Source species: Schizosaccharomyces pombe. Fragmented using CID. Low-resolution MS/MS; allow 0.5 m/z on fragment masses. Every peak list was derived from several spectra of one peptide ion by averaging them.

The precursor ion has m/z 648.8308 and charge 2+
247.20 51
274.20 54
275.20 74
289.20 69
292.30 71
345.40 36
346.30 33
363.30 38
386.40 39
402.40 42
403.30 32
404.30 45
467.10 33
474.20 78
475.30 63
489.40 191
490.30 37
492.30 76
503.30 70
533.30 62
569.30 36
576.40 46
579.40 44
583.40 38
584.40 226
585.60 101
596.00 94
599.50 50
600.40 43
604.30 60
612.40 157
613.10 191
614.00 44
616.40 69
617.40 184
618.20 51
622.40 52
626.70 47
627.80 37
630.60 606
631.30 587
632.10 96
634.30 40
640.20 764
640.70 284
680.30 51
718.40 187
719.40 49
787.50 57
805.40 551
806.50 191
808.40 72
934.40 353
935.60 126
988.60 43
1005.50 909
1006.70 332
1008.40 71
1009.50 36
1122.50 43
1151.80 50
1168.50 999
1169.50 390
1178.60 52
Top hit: KYAESTQSINR (confident)
Molecular formula: C54H89N17O20
Theoretical neutral mass: 1295.6470 Da
Bond coverage: 10 of 10
Residues whose order the peaks leave open: none
Annotated peaks: {"274.20": "b2-H2O+", "275.20": "b2-NH3+", "289.20": "y2+", "292.30": "b2+", "363.30": "b3+", "402.40": "y3+", "474.20": "b4-H2O+", "489.40": "y4+", "490.30": "y4+ isotope", "492.30": "b4+", "503.30": "y9++", "579.40": "b5+", "617.40": "y5+", "640.20": "parent-H2O++", "640.70": "parent-NH3++", "680.30": "b6+", "718.40": "y6+", "719.40": "y6+ isotope", "787.50": "y7-H2O+", "805.40": "y7+", "806.50": "y7+ isotope", "808.40": "b7+", "934.40": "y8+", "935.60": "y8+ isotope", "1005.50": "y9+", "1008.40": "b9+", "1009.50": "b9+ isotope", "1122.50": "b10+", "1168.50": "y10+", "1169.50": "y10+ isotope"}